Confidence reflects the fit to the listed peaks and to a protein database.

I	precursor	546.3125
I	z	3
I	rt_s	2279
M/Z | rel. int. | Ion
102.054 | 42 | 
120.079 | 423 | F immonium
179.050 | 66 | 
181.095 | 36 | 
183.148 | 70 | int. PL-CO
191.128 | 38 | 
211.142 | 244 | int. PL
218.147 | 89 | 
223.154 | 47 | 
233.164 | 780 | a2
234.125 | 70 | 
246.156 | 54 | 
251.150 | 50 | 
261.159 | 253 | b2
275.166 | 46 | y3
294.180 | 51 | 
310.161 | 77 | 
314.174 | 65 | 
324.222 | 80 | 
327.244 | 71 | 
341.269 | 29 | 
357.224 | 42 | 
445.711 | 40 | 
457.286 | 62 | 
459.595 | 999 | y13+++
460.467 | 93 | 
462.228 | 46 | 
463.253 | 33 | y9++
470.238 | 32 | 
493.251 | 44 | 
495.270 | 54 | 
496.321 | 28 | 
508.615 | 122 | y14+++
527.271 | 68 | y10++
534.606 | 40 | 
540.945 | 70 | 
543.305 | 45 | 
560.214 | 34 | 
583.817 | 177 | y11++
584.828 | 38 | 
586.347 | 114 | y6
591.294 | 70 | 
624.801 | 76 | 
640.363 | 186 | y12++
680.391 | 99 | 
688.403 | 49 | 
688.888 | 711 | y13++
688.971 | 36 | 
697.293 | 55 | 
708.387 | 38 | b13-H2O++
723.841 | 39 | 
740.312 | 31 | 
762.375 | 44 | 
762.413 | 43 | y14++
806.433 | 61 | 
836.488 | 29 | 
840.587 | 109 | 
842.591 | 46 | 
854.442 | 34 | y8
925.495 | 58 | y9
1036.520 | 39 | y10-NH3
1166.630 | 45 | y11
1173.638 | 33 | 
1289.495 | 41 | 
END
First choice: LFPLIQAMHPTLAGK
Reliability: 99%
Elemental formula: C77H125N19O18S; Calculated monoisotopic mass: 1635.9171 Da; Share of listed intensity explained: 66%; Bonds covered: 9 of 14; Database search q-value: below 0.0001; Neutral mass: 1635.916 Da

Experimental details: The sample analysed here came from Homo sapiens. Proteomic effects of CRISPR/Cas9-mediated POR knockdown in the human hepatic cell line HepaRG were studied. Two independent POR knockdown lines were compared with a vector control line using label-free LC-MS/MS, with three biological replicates each. Digested with trypsin. The instrument was 6550 iFunnel Q-TOF LC/MS.